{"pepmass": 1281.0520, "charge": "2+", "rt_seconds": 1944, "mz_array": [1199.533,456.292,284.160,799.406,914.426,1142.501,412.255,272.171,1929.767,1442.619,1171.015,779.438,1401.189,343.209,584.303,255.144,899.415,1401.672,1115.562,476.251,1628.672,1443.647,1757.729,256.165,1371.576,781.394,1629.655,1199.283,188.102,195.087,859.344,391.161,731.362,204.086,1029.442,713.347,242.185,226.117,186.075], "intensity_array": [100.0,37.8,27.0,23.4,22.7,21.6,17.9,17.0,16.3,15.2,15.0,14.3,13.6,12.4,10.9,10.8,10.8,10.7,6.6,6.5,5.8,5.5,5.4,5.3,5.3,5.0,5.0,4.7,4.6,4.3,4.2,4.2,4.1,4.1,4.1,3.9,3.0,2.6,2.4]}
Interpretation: GYP[Oxidation]GLKGDEGEAGDP[Oxidation]GDDNNDIAPR
Estimated confidence: 0.70
Neutral mass: 2560.089 Da
Peak annotations: 272.171 y2, 343.209 y3, 456.292 y4, 799.406 y7, 914.426 y8, 1029.442 y9, 1199.533 y11, 1371.576 y13, 1442.619 y14, 1628.672 y16, 1757.729 y17, 1929.767 y19, 1171.015 y23(2+), 391.161 b4, 255.144 y2-NH3, 781.394 y7-H2O, 1629.655 b17-H2O, 242.185 int. LK, 284.160 int. P[Oxidation]GL, 412.255 int. P[Oxidation]GLK, 584.303 int. P[Oxidation]GLKGD

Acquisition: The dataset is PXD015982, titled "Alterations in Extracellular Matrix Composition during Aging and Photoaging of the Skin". The analysed material came from Homo sapiens. Protease: trypsin. Acquisition instrument: LTQ Orbitrap Velos.